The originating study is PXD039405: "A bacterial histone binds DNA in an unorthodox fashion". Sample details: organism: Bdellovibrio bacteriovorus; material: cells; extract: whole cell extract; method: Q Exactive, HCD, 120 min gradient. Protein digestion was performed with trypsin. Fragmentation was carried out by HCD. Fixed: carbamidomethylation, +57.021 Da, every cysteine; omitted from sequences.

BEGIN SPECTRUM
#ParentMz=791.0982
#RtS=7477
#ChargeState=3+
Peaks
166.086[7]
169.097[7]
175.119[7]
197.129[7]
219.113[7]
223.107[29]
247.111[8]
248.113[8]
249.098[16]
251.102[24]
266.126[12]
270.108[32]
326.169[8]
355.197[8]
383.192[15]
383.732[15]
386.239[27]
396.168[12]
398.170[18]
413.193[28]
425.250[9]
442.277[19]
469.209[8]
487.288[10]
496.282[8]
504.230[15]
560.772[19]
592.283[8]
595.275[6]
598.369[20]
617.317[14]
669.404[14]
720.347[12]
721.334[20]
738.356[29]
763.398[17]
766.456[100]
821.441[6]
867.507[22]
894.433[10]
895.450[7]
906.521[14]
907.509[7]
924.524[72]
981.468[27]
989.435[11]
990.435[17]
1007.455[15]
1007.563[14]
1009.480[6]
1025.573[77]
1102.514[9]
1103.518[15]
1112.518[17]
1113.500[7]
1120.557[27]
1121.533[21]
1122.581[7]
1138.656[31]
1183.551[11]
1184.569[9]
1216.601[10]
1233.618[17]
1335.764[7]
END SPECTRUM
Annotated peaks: 175.119 y1, 442.277 y4, 598.369 y6, 669.404 y7, 766.456 y8, 383.732 y8^2+, 867.507 y9, 924.524 y10, 1025.573 y11, 1138.656 y12, 266.126 b2, 413.193 b3, 738.356 b6, 1007.455 b9, 504.230 b9^2+, 560.772 b10^2+, 1233.618 b11, 617.317 b11^2+, 425.250 y4-NH3, 906.521 y10-H2O, 1007.563 y11-H2O, 248.113 b2-H2O, 249.098 b2-NH3, 396.168 b3-NH3, 247.111 b4-NH3^2+, 592.283 b5-NH3, 720.347 b6-H2O, 721.334 b6-NH3, 990.435 b9-NH3, 1103.518 b10-NH3, 1216.601 b11-NH3, 169.097 int(PA), 197.129 int(PV), 270.108 int(PGD), 326.169 int(PVE), 383.192 int(VEPG), 595.275 int(PVEPGD)
Sequence: QHFPVEPGDLLLTGTPAGVGPIR
Confidence: very high
Intensity explained: 68%
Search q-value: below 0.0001
Measured neutral mass: 2370.273 Da
Order not fixed by the main ion series: Q1-H2, P4-E6, P7-D9, G18-V19, G20-I22
Further peaks fit a co-eluting peptide: SYFAMSMFETPAAK (2+), giving 251.102 b2, 386.239 y4, 398.170 b3, 469.209 b4, 487.288 y5, 763.398 y7, 894.433 y8, 981.468 y9, 1112.518 y10, 1183.551 y11